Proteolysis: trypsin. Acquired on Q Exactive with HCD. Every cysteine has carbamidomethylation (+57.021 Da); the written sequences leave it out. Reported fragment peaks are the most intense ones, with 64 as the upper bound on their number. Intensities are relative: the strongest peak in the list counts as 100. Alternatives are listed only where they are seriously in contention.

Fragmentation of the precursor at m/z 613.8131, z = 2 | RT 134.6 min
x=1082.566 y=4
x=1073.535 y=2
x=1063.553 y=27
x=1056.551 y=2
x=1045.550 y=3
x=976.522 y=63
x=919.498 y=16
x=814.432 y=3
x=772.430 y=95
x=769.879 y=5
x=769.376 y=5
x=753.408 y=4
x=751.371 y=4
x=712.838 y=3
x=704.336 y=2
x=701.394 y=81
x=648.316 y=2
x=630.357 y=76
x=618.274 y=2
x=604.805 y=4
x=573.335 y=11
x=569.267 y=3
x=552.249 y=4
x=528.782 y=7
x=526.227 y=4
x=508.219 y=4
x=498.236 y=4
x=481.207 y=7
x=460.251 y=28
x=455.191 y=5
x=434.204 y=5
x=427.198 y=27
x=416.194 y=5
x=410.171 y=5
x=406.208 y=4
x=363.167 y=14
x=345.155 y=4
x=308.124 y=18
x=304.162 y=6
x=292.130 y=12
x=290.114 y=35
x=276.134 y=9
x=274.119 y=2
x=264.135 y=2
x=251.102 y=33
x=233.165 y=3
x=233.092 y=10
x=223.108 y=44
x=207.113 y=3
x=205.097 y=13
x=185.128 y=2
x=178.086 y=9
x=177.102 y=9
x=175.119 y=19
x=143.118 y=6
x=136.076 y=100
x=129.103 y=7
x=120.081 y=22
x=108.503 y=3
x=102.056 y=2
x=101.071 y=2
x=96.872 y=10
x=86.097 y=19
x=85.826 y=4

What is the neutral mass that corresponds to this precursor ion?
By the relation M = (m/z − 1.00728) × 2, M is 1225.612 Da.

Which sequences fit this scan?
YSGFAAGLGVER (0.99)

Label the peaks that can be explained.
175.12 is y1; 304.16 is y2; 460.25 is y4; 573.34 is y5; 630.36 is y6; 701.39 is y7; 772.43 is y8; 919.50 is y9; 976.52 is y10; 1063.55 is y11; 251.10 is b2; 308.12 is b3; 455.19 is b4; 526.23 is b5; 1045.55 is y11-H2O; 233.09 is b2-H2O; 290.11 is b3-H2O; 508.22 is b5-H2O; 223.11 is a2; 427.20 is a4; 498.24 is a5; 604.81 is parent-H2O(2+); 177.10 is GF-CO internal; 205.10 is GF internal; 274.12 is SGF-H2O internal; 276.13 is GFA internal; 292.13 is SGF internal; 363.17 is SGFA internal; 86.10 is L/I immonium; 102.06 is E immonium; 120.08 is F immonium; 136.08 is Y immonium

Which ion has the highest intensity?
The peak at m/z 136.076 is the ion Y immonium, which here means the immonium ion of tyrosine.

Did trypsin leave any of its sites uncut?
Count: 0.

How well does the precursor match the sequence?
The error is +2.0 ppm, given a calculated m/z of 613.8118.